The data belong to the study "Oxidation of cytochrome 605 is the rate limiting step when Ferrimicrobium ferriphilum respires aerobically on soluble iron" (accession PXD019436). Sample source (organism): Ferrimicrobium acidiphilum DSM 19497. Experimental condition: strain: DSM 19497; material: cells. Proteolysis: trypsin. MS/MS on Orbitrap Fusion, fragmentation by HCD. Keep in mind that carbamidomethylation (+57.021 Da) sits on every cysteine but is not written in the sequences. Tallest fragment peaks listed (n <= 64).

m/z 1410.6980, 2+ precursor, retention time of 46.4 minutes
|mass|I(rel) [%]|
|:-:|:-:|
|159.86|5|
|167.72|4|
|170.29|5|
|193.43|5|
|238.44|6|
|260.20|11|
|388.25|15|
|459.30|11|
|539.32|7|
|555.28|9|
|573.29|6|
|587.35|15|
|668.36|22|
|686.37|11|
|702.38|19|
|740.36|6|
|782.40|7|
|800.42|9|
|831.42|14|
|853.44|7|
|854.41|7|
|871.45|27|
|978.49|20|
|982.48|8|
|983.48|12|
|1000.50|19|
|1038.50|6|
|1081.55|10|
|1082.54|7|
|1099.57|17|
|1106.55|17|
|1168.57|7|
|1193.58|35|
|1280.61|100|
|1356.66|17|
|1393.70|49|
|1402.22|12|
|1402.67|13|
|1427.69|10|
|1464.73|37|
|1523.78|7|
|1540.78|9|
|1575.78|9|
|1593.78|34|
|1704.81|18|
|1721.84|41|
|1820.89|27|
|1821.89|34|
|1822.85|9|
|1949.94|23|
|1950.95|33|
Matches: {"ATAIESINAEVQEALSSQFEDQAGAIK": "99%"}
PTMs: none
Formula: C120H194N32O46
Calculated mass: 2819.3825 Da
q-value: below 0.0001
Protein: Polyribonucleotide nucleotidyltransferase (pnp, A0A0D8FYI0)
Annotated peaks:
y2 260.20
y4 388.25
b6-18 555.28
b6 573.29
y6 587.35
b7-18 668.36
b7 686.37
y7 702.38
b8-18 782.40
b8 800.42
y8 831.42
b9-18 853.44
b9 871.45
y9 978.49
b10-18 982.48
b10 1000.50
b11-18 1081.55
b11-17 1082.54
b11 1099.57
y10 1106.55
y11 1193.58
y12 1280.61
b13 1356.66
y13 1393.70
b14 1427.69
y14 1464.73
b15-17 1523.78
b15 1540.78
y15-18 1575.78
y15 1593.78
y16-17 1704.81
y16 1721.84
y17 1820.89
y17 M+1 1821.89
y18 1949.94
y18 M+1 1950.95